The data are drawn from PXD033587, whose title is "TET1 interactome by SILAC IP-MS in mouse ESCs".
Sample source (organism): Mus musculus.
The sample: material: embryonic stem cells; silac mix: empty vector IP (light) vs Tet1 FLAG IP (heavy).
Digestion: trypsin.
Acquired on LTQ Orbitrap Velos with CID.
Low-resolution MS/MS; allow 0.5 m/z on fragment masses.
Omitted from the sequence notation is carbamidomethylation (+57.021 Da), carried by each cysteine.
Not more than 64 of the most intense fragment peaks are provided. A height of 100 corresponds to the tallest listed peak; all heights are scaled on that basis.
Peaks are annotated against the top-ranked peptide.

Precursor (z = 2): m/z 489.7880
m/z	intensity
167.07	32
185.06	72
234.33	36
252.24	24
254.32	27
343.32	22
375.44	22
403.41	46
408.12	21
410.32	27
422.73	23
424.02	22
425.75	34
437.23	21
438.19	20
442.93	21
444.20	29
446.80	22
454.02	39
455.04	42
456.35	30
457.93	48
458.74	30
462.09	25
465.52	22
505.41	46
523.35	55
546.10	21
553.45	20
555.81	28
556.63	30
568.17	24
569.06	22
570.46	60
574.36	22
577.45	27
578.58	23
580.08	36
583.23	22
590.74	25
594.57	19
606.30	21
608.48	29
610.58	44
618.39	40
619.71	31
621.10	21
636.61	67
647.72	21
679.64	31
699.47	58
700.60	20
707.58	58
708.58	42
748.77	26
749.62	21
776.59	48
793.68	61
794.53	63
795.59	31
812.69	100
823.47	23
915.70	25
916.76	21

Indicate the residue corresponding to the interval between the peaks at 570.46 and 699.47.
For a gap of 129.01, the match is glutamate (E), with residue mass 129.04.

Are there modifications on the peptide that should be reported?
Yes. To report: a heavy SILAC label on R1 and a heavy SILAC label on R8.

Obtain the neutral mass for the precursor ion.
977.561 Da, found by subtracting 1.00728 from the m/z and multiplying the difference by 2.

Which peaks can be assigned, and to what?
185.06 = y_1 +R[+10.0083] | 343.32 = y_3 +AS | 456.35 = y_4 +L | 570.46 = y_5 +N | 699.47 = y_6 +E | 812.69 = y_7 +L | 523.35 = b_4 | 636.61 = b_5 +L | 707.58 = b_6 +A | 794.53 = b_7 +S | 254.32 = y_2-H2O | 553.45 = y_5-NH3 | 252.24 = a_2 | 700.60 = y_6 M+1 | 795.59 = b_7 M+1

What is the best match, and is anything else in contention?
R[+10.0083]LENLASR[+10.0083]
How sure: very high, 99%

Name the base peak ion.
What appears at m/z 812.69 is y_7, namely the last 7 residues (LENLASR), charge 1+.

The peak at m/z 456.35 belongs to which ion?
The identity of the m/z 456.35 peak is y_4: the last 4 residues (LASR), charge 1+.

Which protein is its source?
Unconventional myosin-XVIIIa (Myo18a, Q9JMH9), residues 1836 to 1843.